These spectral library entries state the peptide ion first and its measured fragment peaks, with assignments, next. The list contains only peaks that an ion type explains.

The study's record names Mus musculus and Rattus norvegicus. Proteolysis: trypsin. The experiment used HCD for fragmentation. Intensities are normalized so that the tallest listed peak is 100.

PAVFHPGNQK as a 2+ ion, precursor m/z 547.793
101.0716[4] "imm. Q"
110.0721[17] "imm. H"
120.0816[13] "imm. F"
129.1030[18] "y1-H2O"
130.0869[7] "y1-NH3"
141.1030[38] "a2"
147.1135[10] "y1"
169.0980[75] "b2"
235.1209[5] "int(HP)"
257.1631[2] "y2-H2O"
258.1455[6] "y2-NH3"
268.1668[31] "b3"
269.1253[5] "int(PGN)"
275.1716[3] "y2"
285.1354[9] "int(FH)"
340.6796[5] "y6++"
372.1884[2] "y3-NH3"
384.2054[7] "int(VFH)"
387.2406[7] "a4"
389.2164[5] "y3"
397.1837[11] "int(PGNQ)"
414.2131[3] "y7++"
415.2368[6] "b4"
429.2136[2] "y4-NH3"
446.2374[11] "y4"
455.2404[4] "int(AVFH)"
463.7453[5] "y8++"
499.2690[4] "y9++"
524.3002[16] "a5"
526.2645[15] "y5-NH3"
543.2906[100] "y5"
552.2962[14] "b5"
680.3502[13] "y6"
810.3974[2] "y7-NH3"
820.4149[3] "b8"
827.4174[17] "y7"
926.4882[13] "y8"
997.5267[10] "y9"
How sure: 0.99

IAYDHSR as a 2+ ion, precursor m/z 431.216
110.0721[15] "imm. H"
136.0764[100] "imm. Y"
157.1342[22] "a2"
158.0930[3] "y1-NH3"
175.1198[19] "y1"
185.1294[10] "b2"
207.1139[21] "int(AY-CO)"
225.0994[4] "int(HS)"
235.1080[6] "int(AY)"
253.0951[4] "int(DH)"
257.6232[5] "y4++"
262.1523[13] "y2"
330.1493[3] "y5-H2O++"
339.1541[15] "y5++"
365.6677[2] "y6-H2O++"
374.6743[17] "y6++"
399.2114[65] "y3"
487.1951[2] "int(AYDH)"
496.2279[2] "y4-H2O"
497.2138[4] "y4-NH3"
514.2394[27] "y4"
659.2881[5] "y5-H2O"
677.3019[39] "y5"
730.3249[6] "y6-H2O"
748.3397[64] "y6"
861.4202[5] "precursor"
How sure: 0.99

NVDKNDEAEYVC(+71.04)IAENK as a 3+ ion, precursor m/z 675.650
102.0558[21] "imm. E"
129.1028[33] "y1-H2O"
130.0870[6] "y1-NH3"
136.0763[100] "imm. Y"
147.1133[9] "y1"
186.1244[44] "a2"
201.0877[8] "int(EA)"
214.1193[17] "b2"
235.1449[13] "int(YV-CO)"
244.1299[12] "y2-NH3"
260.1438[13] "int(C(+71.04)I-CO)"
261.1568[31] "y2"
263.1401[5] "int(YV)"
274.1225[6] "int(VC(+71.04))"
288.1389[11] "int(C(+71.04)I)"
359.1748[7] "int(C(+71.04)IA)"
372.1890[13] "y3-H2O"
374.6874[5] "y6++"
390.2012[14] "y3"
444.2076[5] "y4-NH3"
461.2374[37] "y4"
508.2234[4] "b9++"
574.3264[25] "y5"
686.3080[5] "b6"
731.3429[5] "y6-NH3"
748.3682[63] "y6"
815.3546[8] "b7"
847.4380[25] "y7"
886.3950[10] "b8"
997.4288[4] "b9-H2O"
998.4139[4] "b9-NH3"
1010.4969[13] "y8"
1015.4344[30] "b9"
1178.4916[6] "b10"
How sure: 0.90